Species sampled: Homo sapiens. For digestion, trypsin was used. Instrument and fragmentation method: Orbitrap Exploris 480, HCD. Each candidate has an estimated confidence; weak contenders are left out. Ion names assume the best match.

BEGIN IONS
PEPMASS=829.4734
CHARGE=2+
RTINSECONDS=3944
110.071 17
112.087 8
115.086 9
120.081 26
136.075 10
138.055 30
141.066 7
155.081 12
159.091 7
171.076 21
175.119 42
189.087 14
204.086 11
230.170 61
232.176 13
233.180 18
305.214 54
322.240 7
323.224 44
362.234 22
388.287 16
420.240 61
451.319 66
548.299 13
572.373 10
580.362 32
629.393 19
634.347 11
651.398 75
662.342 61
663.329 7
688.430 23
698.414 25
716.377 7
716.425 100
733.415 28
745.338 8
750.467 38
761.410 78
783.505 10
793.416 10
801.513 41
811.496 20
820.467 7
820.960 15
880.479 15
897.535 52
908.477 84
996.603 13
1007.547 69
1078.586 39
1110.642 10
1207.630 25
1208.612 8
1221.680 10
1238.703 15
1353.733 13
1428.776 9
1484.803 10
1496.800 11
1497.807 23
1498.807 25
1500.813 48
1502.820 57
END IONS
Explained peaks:
| m/z | ion |
|---|---|
| 451.32 | y1 +K[TMTpro] |
| 580.36 | y2 +Q[Deamidated] |
| 651.40 | y3 +A |
| 750.47 | y4 +V |
| 897.54 | y5 +F |
| 996.60 | y6 +V |
| 1110.64 | y7 +N |
| 1238.70 | y8 +Q |
| 420.24 | b1 +[TMTpro]-D |
| 548.30 | b2 +Q |
| 662.34 | b3 +N |
| 761.41 | b4 +V |
| 908.48 | b5 +F |
| 1007.55 | b6 +V |
| 1078.59 | b7 +A |
| 1207.63 | b8 +Q[Deamidated] |
| 1221.68 | y8-NH3 |
| 634.35 | a3 |
| 733.42 | a4 |
| 880.48 | a5 |
| 820.47 | prec-H2O++ |
| 820.96 | prec-NH3++ |
| 120.08 | imm(F) |
| 305.21 | intact tag |
What it could be: {"[TMTpro]-DQNVFVAQ[Deamidated]K[TMTpro]": 0.99}
Modified residues: a TMTpro tag on the N-terminus, deamidation on Q8 and a TMTpro tag on K9 | Calculated monoisotopic mass: 1656.9332 Da | Explained intensity: 51% | Backbone bonds with an ion: 8 of 8 | Source protein: Collagen alpha-3(VI) chain (COL6A3, P12111) | Location: 1848-1856 | Species: Homo sapiens | Neutral mass: 1656.932 Da